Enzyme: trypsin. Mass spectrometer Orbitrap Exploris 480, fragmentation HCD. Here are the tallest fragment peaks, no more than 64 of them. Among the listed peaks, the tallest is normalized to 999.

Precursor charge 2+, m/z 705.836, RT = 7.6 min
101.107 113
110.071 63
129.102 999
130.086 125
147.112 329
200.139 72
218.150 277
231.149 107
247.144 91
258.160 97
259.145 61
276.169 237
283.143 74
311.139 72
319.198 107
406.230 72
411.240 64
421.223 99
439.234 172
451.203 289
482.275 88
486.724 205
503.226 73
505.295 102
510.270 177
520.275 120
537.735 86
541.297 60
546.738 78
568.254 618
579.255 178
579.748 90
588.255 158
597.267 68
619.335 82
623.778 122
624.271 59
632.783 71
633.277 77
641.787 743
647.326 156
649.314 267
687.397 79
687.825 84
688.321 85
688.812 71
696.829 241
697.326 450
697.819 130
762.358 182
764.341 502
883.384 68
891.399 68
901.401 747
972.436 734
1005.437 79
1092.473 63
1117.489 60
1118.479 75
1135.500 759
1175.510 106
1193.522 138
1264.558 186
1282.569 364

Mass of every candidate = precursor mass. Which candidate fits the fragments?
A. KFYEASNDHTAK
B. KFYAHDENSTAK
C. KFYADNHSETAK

Answer: B

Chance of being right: 99%
Peak labels:
m/z 101.107: a1
m/z 110.071: immonium H
m/z 129.102: y1-H2O
m/z 130.086: y1-NH3
m/z 147.112: y1
m/z 200.139: y2-H2O
m/z 218.150: y2
m/z 258.160: b2-H2O
m/z 259.145: b2-NH3
m/z 276.169: b2
m/z 283.143: internal FY-CO
m/z 311.139: internal FY
m/z 319.198: y3
m/z 406.230: y4
m/z 411.240: a3
m/z 421.223: b3-H2O
m/z 439.234: b3
m/z 451.203: y8²⁺
m/z 482.275: a4
m/z 486.724: y9²⁺
m/z 503.226: b8²⁺
m/z 510.270: b4
m/z 520.275: y5
m/z 537.735: b9-H2O²⁺
m/z 546.738: b9²⁺
m/z 568.254: y10²⁺
m/z 588.255: b10-H2O²⁺
m/z 597.267: b10²⁺
m/z 619.335: a5
m/z 623.778: b11-H2O²⁺
m/z 624.271: b11-NH3²⁺
m/z 632.783: b11²⁺
m/z 633.277: y11-NH3²⁺
m/z 641.787: y11²⁺
m/z 647.326: b5
m/z 649.314: y6
m/z 696.829: parent-H2O²⁺
m/z 697.326: parent-NH3²⁺
m/z 762.358: b6
m/z 764.341: y7
m/z 883.384: y8-H2O
m/z 891.399: b7
m/z 901.401: y8
m/z 972.436: y9
m/z 1005.437: b8
m/z 1092.473: b9
m/z 1117.489: y10-H2O
m/z 1118.479: y10-NH3
m/z 1135.500: y10
m/z 1175.510: b10-H2O
m/z 1193.522: b10
m/z 1264.558: b11
m/z 1282.569: y11